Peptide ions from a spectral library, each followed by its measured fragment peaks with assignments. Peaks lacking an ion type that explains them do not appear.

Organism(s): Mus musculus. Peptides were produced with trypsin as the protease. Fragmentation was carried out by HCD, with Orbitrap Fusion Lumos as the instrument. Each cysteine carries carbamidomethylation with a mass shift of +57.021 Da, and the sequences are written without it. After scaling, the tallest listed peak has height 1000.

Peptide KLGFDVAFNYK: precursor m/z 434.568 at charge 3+
mz[120.080] = 452 imm. F
mz[129.102] = 390 y1-H2O
mz[130.086] = 75 y1-NH3
mz[136.075] = 112 imm. Y
mz[141.102] = 52 b3-H2O^2
mz[143.117] = 34 internal LG-CO
mz[147.112] = 195 y1
mz[171.112] = 57 internal LG
mz[191.117] = 166 internal AF-CO
mz[205.097] = 37 internal GF
mz[219.112] = 92 internal AF
mz[224.175] = 37 b2-H2O
mz[225.159] = 45 b2-NH3
mz[242.185] = 58 b2
mz[250.118] = 138 internal NY-CO
mz[262.118] = 294 internal FN
mz[278.112] = 44 internal NY
mz[292.164] = 59 y2-H2O
mz[299.208] = 41 b3
mz[310.175] = 422 y2
mz[320.123] = 125 internal GFD
mz[333.155] = 201 internal AFN
mz[407.192] = 158 y3-NH3
mz[419.191] = 53 internal GFDV
mz[424.219] = 347 y3
mz[446.275] = 138 b4
mz[533.307] = 85 a5
mz[543.292] = 86 b5-H2O
mz[554.256] = 43 y4-NH3
mz[561.304] = 1000 b5
mz[571.288] = 665 y4
mz[632.375] = 112 a6
mz[642.327] = 657 y5
mz[660.371] = 251 b6
mz[731.411] = 34 b7
Certainty: firm

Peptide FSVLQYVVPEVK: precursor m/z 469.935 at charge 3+
mz[120.081] = 169 imm. F
mz[129.102] = 73 y1-H2O
mz[136.075] = 595 imm. Y
mz[147.112] = 108 y1
mz[207.113] = 77 a2
mz[235.108] = 104 b2
mz[236.642] = 133 y4^2
mz[246.180] = 376 y2
mz[316.164] = 266 b3-H2O
mz[326.170] = 391 internal VPE
mz[334.175] = 94 b3
mz[472.276] = 1000 y4
mz[571.343] = 361 y5
mz[670.419] = 119 y6
Certainty: firm